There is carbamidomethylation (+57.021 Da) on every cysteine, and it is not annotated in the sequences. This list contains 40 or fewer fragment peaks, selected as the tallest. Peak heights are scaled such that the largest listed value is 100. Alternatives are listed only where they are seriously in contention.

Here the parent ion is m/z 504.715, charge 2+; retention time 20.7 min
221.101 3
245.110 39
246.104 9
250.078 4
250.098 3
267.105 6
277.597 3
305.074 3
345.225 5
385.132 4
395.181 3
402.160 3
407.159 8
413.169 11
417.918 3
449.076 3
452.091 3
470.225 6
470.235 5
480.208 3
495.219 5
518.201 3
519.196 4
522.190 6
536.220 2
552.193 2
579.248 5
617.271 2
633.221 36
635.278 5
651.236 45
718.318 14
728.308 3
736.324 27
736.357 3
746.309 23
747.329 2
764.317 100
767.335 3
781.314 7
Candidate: EHGPDDLPE (very likely, 95%)
Explained intensity: 67%
Backbone bonds with an ion: 4 of 8
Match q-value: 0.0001
Termini: one end was not made by the enzyme
Labelled peaks: 764.317 b7, 651.236 b6, 245.110 y2, 633.221 b6-H2O, 736.324 a7, 746.309 b7-H2O, 267.105 b2, 385.132 internal-GPDD, 518.201 b5-H2O, 536.220 b5

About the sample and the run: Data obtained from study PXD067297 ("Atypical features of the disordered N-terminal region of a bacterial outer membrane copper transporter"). Source species: Caulobacter vibrioides NA1000. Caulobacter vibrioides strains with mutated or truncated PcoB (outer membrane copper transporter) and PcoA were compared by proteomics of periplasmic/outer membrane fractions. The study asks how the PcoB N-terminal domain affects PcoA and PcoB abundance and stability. Conditions of this sample: strain: NA1000; medium: PYE. The peptides result from digestion with trypsin. MS/MS acquired on timsTOF Pro.